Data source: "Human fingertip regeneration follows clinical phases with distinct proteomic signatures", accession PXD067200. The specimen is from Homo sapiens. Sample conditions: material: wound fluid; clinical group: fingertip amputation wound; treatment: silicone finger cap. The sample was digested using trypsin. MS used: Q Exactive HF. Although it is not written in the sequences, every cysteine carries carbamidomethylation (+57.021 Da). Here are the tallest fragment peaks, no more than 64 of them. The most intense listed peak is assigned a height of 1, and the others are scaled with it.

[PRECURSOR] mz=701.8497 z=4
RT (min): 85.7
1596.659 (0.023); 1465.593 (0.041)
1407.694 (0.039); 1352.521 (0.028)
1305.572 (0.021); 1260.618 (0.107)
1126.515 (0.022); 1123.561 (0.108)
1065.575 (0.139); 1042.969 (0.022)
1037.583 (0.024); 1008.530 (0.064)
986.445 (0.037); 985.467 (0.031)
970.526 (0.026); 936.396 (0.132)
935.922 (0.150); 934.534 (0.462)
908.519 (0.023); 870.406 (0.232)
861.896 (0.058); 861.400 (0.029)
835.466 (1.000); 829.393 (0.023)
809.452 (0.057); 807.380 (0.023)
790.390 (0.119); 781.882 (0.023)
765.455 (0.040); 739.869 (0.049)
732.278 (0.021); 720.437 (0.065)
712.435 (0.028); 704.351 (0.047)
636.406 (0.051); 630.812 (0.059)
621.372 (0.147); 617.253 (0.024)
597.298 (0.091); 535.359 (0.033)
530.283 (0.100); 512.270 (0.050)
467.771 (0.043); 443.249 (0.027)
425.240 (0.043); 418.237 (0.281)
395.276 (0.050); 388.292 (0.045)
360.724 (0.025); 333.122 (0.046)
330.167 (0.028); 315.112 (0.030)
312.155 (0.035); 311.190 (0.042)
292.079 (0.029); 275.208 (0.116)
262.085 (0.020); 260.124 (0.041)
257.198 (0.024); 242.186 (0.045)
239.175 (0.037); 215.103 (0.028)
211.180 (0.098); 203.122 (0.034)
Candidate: (+26.02)-LVRPEVDVMCTAFHDNEETFLKK
Reliability: probable
Not ruled out: n/a
Monoisotopic mass: 2803.3673 Da
Precursor mass error: +0.8 ppm
Intensity explained: 81%
Cleavages seen: 18 of 22
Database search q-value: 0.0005
From protein: Albumin (ALB, P02768)
Location: 139-161
Measured neutral mass: 2803.370 Da
Residues whose order the peaks leave open: L1-V2, P4-E5, N16-E17
Peak annotations:
m/z 275.208: y(2)
m/z 388.292: y(3)
m/z 535.359: y(4)
m/z 636.406: y(5)
m/z 765.455: y(6)
m/z 1008.530: y(8)
m/z 1123.561: y(9)
m/z 1260.618: y(10)
m/z 630.812: y(10)(2+)
m/z 1407.694: y(11)
m/z 704.351: y(11)(2+)
m/z 739.869: y(12)(2+)
m/z 790.390: y(13)(2+)
m/z 870.406: y(14)(2+)
m/z 935.922: y(15)(2+)
m/z 985.467: y(16)(2+)
m/z 1042.969: y(17)(2+)
m/z 239.175: b(2)
m/z 395.276: b(3)
m/z 621.372: b(5)
m/z 311.190: b(5)(2+)
m/z 720.437: b(6)
m/z 360.724: b(6)(2+)
m/z 835.466: b(7)
m/z 418.237: b(7)(2+)
m/z 934.534: b(8)
m/z 467.771: b(8)(2+)
m/z 1065.575: b(9)
m/z 257.198: y(2)-H2O
m/z 781.882: y(13)-NH3(2+)
m/z 861.400: y(14)-H2O(2+)
m/z 861.896: y(14)-NH3(2+)
m/z 1126.515: b(19)-H2O(2+)
m/z 211.180: a(2)
m/z 1037.583: a(9)
m/z 215.103: internal VD
m/z 242.186: internal LK
m/z 262.085: internal CT
m/z 292.079: internal MC
m/z 315.112: internal CTA-H2O
m/z 333.122: internal CTA